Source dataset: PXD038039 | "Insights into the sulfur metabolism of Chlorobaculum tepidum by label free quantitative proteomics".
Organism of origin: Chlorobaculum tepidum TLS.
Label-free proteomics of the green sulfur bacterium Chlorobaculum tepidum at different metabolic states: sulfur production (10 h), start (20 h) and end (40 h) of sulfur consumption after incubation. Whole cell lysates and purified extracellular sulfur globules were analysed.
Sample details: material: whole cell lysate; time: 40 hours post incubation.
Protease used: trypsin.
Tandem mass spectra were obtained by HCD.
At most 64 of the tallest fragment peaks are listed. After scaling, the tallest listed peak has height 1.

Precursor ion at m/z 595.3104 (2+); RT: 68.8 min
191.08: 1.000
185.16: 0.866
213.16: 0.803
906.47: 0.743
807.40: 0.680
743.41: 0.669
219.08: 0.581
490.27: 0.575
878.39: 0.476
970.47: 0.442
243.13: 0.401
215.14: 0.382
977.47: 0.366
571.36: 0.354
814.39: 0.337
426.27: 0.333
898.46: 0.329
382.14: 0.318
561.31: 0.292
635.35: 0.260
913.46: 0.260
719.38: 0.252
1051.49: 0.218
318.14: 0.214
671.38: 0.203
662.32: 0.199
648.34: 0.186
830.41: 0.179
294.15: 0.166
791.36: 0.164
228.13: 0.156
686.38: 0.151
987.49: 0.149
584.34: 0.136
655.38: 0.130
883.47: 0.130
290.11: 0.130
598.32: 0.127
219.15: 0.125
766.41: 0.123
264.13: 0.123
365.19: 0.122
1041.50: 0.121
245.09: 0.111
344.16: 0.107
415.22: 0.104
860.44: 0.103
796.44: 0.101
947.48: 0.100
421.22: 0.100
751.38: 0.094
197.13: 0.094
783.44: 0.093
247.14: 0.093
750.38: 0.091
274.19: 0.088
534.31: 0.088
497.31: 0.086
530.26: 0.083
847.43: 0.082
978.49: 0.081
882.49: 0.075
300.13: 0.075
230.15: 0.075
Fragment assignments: 185.16 -> a2, 213.16 -> b2, 490.27 -> y4, 878.39 -> y8, 977.47 -> y9, 814.39 -> y8-64, 426.27 -> y4-64, 913.46 -> y9-64, 662.32 -> y6, 294.15 -> y2, 791.36 -> y7, 598.32 -> y6-64, 344.16 -> internal PVM(ox), 230.15 -> y2-64
Putative peptide: VLVSEGDPVM(ox)K (prob. 99%)
Modified residues: oxidation on M10; Calculated mass: 1188.6060 Da; Precursor error: +0.2 ppm; Share of listed intensity explained: 31%; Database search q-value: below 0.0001; Source protein: Carboxyl-terminal protease (ctpA-1, Q8KD83); Protein positions: 517-527; Species: Chlorobaculum tepidum; Order not shown by the fragments: V1-L2, G6-D7, P8-V9, M10-K11
Probably co-isolated: M(ox)AYGDTIM(ox)VR (2+, m/z 594.77): 219.08 -> b2, 274.19 -> y2, 382.14 -> b3, 421.22 -> y3, 534.31 -> y4, 635.35 -> y5, 750.38 -> y6, 807.40 -> y7, 970.47 -> y8, 1041.50 -> y9